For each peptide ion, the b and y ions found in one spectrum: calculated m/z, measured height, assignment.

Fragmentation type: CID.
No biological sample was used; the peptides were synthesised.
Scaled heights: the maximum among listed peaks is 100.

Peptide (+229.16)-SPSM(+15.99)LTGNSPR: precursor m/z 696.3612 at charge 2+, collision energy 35
272.172	17	y2
316.162	4	y6 2+
317.202	100	b1
359.204	13	y3
473.247	13	y4
501.287	11	b3
530.268	23	y5
538.264	15	y10 2+
631.316	26	y6
648.322	13	b4
744.400	15	y7
761.406	11	b5
862.454	15	b6
891.435	6	y8
919.476	9	b7
978.467	6	y9
1033.519	15	b8
1075.520	94	y10
1120.551	26	b9
1217.603	4	b10

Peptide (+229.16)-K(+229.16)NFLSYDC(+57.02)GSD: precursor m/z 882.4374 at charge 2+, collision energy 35
438.129	2	y4
524.831	8	b5 2+
553.156	1	y5
587.428	3	b1
606.363	6	b6 2+
663.877	100	b7 2+
701.471	3	b2
716.219	2	y6
743.892	16	b8 2+
772.403	16	b9 2+
803.251	3	y7
815.919	19	b10 2+
848.539	6	b3
961.624	12	b4
1048.656	6	b5
1211.719	3	b6
1326.746	6	b7

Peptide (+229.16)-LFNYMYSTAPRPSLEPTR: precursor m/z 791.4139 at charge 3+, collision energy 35
343.254	12	b1
373.219	24	y3
400.219	4	y7 2+
490.323	10	b2
502.262	1	y4
526.796	4	y9 2+
562.315	4	y10 2+
604.366	11	b3
612.838	3	y11 2+
615.346	3	y5
656.354	6	y12 2+
702.378	6	y6
737.886	8	y13 2+
767.429	18	b4
799.431	12	y7
835.932	2	b12 2+
879.448	5	b13 2+
884.938	7	y15 2+
898.469	19	b5
935.990	7	b14 2+
941.959	13	y16 2+
955.532	2	y8
1000.511	100	b15 2+
1015.494	34	y17 2+
1049.037	2	b16 2+
1052.585	1	y9
1061.533	6	b6
1099.561	23	b17 2+
1123.622	3	y10
1148.565	3	b7
1224.670	1	y11
1249.612	2	b8
1320.650	3	b9

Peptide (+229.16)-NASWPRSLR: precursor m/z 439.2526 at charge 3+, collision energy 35
175.119	18	y1
188.121	2	y3 2+
288.203	3	y2
314.698	17	y5 2+
344.213	10	b1
375.235	18	y3
407.738	8	y6 2+
415.250	26	b2
451.254	4	y7 2+
471.261	20	b6 2+
486.772	10	y8 2+
502.282	100	b3
514.777	27	b7 2+
531.336	2	y4
571.319	61	b8 2+
628.389	7	y5
688.362	22	b4

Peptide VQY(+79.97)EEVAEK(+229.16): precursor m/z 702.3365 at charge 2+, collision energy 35
228.134	5	b2
338.216	2	y4 2+
376.276	47	y1
471.164	13	b3
505.318	50	y2
576.355	100	y3
588.773	3	y7 2+
600.207	13	b4
652.802	19	y8 2+
675.424	30	y4
729.249	18	b5
804.466	17	y5
828.318	38	b6
899.355	21	b7
933.509	14	y6
1028.397	24	b8
1176.539	28	y7

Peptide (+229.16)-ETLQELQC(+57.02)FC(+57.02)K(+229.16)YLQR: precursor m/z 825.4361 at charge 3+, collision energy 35
303.178	4	y2
359.213	29	b1
416.262	36	y3
460.260	25	b2
468.795	18	y5 2+
548.810	7	y6 2+
573.345	36	b3
579.325	29	y4
622.345	18	y7 2+
701.403	57	b4
702.360	46	y8 2+
766.389	14	y9 2+
830.446	54	b5
887.453	36	y11 2+
936.583	14	y5
943.530	50	b6
948.492	43	b11 2+
951.482	32	y12 2+
1008.024	25	y13 2+
1030.023	61	b12 2+
1058.548	100	y14 2+
1071.588	36	b7
1086.565	36	b13 2+
1096.614	18	y6
1150.595	89	b14 2+
1231.619	11	b8
1243.682	11	y7
1378.687	4	b9
1403.713	21	y8
1531.771	11	y9
1644.855	4	y10

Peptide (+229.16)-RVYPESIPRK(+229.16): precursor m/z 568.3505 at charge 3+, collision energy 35
315.218	7	y3 2+
324.705	1	b3 2+
371.760	3	y4 2+
376.276	11	y1
386.271	6	b1
415.276	100	y5 2+
437.753	4	b5 2+
479.798	1	y6 2+
481.269	14	b6 2+
485.340	2	b2
528.324	9	y7 2+
532.377	3	y2
537.811	7	b7 2+
586.337	1	b8 2+
609.856	7	y8 2+
629.430	2	y3
648.403	2	b3
659.390	22	y9 2+
664.388	5	b9 2+
829.546	2	y5
874.498	36	b5
961.530	4	b6
1074.615	3	b7

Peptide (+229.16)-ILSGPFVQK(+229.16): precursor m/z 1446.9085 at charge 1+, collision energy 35
456.338	10	b2
504.334	20	y2
543.370	13	b3
600.392	14	b4
603.403	14	y3
697.445	4	b5
750.471	2	y4
844.513	45	b6
847.524	42	y5
904.545	66	y6
943.581	78	b7
991.577	69	y7
1071.640	74	b8
1104.661	100	y8

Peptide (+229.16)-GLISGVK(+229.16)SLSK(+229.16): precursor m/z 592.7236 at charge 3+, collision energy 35
188.642	2	y1 2+
287.192	17	b1
332.216	2	y4 2+
376.276	22	y1
400.276	27	b2
463.308	32	y2
510.845	42	y5 2+
513.360	32	b3
557.373	58	b7 2+
560.379	100	y6 2+
576.392	21	y3
588.889	2	y7 2+
600.392	28	b4
632.405	58	y8 2+
657.413	37	b5
663.424	35	y4
688.948	58	y9 2+
700.948	21	b10 2+
745.490	23	y10 2+
756.482	16	b6
1020.682	4	y5
1263.804	2	y8
1313.856	1	b9

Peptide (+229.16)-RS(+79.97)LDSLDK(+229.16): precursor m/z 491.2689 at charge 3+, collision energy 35
193.639	3	b1 2+
277.138	14	b2 2+
333.681	3	b3 2+
376.276	50	y1
386.271	7	b1
391.194	100	b4 2+
403.727	2	y5 2+
434.710	17	b5 2+
460.269	8	y6 2+
491.303	1	y2
548.766	19	b7 2+
553.270	1	b2
604.387	16	y3
666.354	1	b3
691.419	45	y4
806.446	6	y5
919.530	3	y6

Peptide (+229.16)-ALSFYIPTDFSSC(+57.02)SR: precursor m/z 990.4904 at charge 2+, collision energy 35
301.207	6	b1
414.291	13	b2
501.323	15	b3
509.214	2	y4
585.266	3	y10 2+
596.246	3	y5
648.392	25	b4
743.314	72	y6
783.848	12	y13 2+
811.455	72	b5
858.341	3	y7
924.539	75	b6
959.389	5	y8
1021.592	2	b7
1056.442	100	y9
1122.640	2	b8
1169.526	24	y10
1237.667	26	b9
1332.589	22	y11
1384.735	2	b10
1471.767	1	b11
1479.657	12	y12
1566.689	16	y13
1679.773	8	y14
1805.862	1	b14

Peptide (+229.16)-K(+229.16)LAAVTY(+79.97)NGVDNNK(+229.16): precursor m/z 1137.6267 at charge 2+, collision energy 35
376.276	24	y1
490.319	11	y2
587.428	48	b1
604.362	93	y3
616.779	2	y8 2+
643.370	1	b7 2+
667.303	1	y9 2+
700.512	36	b2
719.389	22	y4
728.902	5	b9 2+
752.356	2	y11 2+
771.549	43	b3
778.436	2	b10 2+
787.874	3	y12 2+
818.457	11	y5
835.950	7	b11 2+
842.586	34	b4
844.416	8	y13 2+
875.478	100	y6
892.971	16	b12 2+
941.655	53	b5
989.521	16	y7
1042.703	27	b6
1232.551	9	y8
1285.732	15	b7
1333.599	24	y9
1399.775	23	b8
1432.667	19	y10
1456.797	4	b9
1503.704	21	y11
1555.865	14	b10
1574.741	15	y12
1670.892	73	b11
1687.825	20	y13
1784.935	8	b12
1898.978	7	b13

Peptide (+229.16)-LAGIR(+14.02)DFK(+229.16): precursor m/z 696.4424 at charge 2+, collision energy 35
343.254	17	b1
376.276	10	y1
377.760	3	b5 2+
414.291	12	b2
435.274	12	b6 2+
471.313	14	b3
489.800	3	y6 2+
508.808	2	b7 2+
523.344	100	y2
525.319	9	y7 2+
584.397	15	b4
638.371	20	y3
754.514	8	b5
808.488	2	y4
869.541	71	b6
921.572	1	y5
978.593	8	y6
1016.609	4	b7
1049.630	12	y7